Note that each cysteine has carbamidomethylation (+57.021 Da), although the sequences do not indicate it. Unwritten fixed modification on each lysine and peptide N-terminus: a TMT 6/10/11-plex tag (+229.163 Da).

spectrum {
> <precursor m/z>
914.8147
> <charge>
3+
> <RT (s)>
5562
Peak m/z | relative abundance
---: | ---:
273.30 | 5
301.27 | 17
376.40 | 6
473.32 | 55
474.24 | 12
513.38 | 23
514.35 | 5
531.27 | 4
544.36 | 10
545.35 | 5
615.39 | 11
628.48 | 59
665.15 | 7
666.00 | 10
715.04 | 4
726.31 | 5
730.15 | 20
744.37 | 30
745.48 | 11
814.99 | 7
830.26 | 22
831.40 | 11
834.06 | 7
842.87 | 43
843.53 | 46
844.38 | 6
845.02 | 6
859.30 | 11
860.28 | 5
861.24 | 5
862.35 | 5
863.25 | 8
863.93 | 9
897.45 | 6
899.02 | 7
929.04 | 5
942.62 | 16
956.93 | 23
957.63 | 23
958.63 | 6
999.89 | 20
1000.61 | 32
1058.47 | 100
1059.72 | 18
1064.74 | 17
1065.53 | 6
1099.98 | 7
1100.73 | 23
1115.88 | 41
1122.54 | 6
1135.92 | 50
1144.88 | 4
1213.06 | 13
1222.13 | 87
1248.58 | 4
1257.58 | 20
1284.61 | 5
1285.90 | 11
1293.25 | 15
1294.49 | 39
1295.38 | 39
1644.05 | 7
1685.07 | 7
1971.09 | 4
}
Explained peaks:
376.40	y1 +K
473.32	y2 +P
544.36	y3 +A
615.39	y4 +A
744.37	y5 +E
859.30	y6 +D
730.15	y9^2 +ELK
1685.07	y11 +PE
842.87	y11^2
956.93	y13^2 +VE
1115.88	y16^2 +DSD
814.99	y18^3 +PD
301.27	b1 +A
513.38	b3 +PD
628.48	b4 +D
830.26	b6 +SD
1058.47	b8 +VE
1284.61	b10 +PE
942.62	b13^2 +ELK
999.89	b14^2 +D
1064.74	b15^2 +E
1099.98	b16^2 +A
1135.92	b17^2 +A
726.31	y5-H2O
834.06	y11-H2O^2
273.30	a1
1213.06	y18-NH3^2 or y18-H2O^2
474.24	y2 13C
514.35	b3 13C
745.48	y5 13C
831.40	b6 13C
860.28	y6 13C
Assignment: APDDSDVEPEELKDEAAPK - secure
Modified residues: only the fixed ones
Elemental formula: C110[13C]12H195N24[15N]3O43
Error: +0.3 ppm
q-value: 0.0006
Organism: Paratrimastix pyriformis
Observed mass: 2741.422 Da

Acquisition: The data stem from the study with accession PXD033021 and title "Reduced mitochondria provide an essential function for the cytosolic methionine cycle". The sample derives from Paratrimastix pyriformis. Sample conditions: material: cells; tmt channels: differential centrifugation subcellular fractions (LOPIT). Proteins were cut into peptides with trypsin. Spectra were recorded on Orbitrap Fusion using CID fragmentation. Fragment m/z values are accurate only to about 0.5.